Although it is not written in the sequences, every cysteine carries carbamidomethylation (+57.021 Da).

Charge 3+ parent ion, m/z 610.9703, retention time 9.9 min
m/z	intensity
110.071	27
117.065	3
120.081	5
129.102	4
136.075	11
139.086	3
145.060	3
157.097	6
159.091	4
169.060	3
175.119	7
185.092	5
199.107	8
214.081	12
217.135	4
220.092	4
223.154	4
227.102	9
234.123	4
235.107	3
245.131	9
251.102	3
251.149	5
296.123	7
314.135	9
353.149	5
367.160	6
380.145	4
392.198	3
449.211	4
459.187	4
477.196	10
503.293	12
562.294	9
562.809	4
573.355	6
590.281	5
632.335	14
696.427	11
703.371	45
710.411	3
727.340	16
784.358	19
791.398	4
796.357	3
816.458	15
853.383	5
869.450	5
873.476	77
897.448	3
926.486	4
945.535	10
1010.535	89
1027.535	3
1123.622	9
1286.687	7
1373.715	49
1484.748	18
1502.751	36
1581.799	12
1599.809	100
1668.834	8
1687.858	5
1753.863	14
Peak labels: 175.119 [y1] | 503.293 [y4] | 632.335 [y5] | 703.371 [y6] | 816.458 [y7] | 873.476 [y8] | 1010.535 [y9] | 1123.622 [y10] | 1286.687 [y11] | 1373.715 [y12] | 1502.751 [y13] | 1599.809 [y14] | 145.060 [b2] | 1484.748 [y13-H2O] | 1581.799 [y14-H2O] | 791.398 [y14-H2O²⁺] | 1668.834 [y15-H2O] | 214.081 [b3-H2O] | 117.065 [a2] | 157.097 [int(SP-CO)] | 185.092 [int(SP)] | 199.107 [int(PE-CO)] | 223.154 [int(IH-CO)] | 227.102 [int(PE)] | 251.102 [int(SY)] | 251.149 [int(IH)] | 296.123 [int(SPE-H2O)] | 314.135 [int(SPE)] | 380.145 [int(ESY)] | 477.196 [int(PESY)] | 590.281 [int(PESYI)] | 727.340 [int(PESYIH)] | 110.071 [immonium H] | 136.075 [immonium Y]
Match: GSSPESYIHGIAESQLR
Confidence: secure, 99%
Modified residues: none
Elemental formula: C78H123N23O28
Monoisotopic mass: 1829.8908 Da
Observed mass: 1829.889 Da
Order taken from the database: G1-S2, S14-L16

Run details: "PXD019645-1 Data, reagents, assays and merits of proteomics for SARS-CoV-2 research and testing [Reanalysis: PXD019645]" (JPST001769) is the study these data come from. Cell line proteomes, likely fractionated for deep coverage and in part stable isotope labelled; LC-MS/MS on Orbitrap Fusion Lumos; reprocessed with MaxQuant. Proteins were cut into peptides with trypsin. Measured on Orbitrap Fusion Lumos.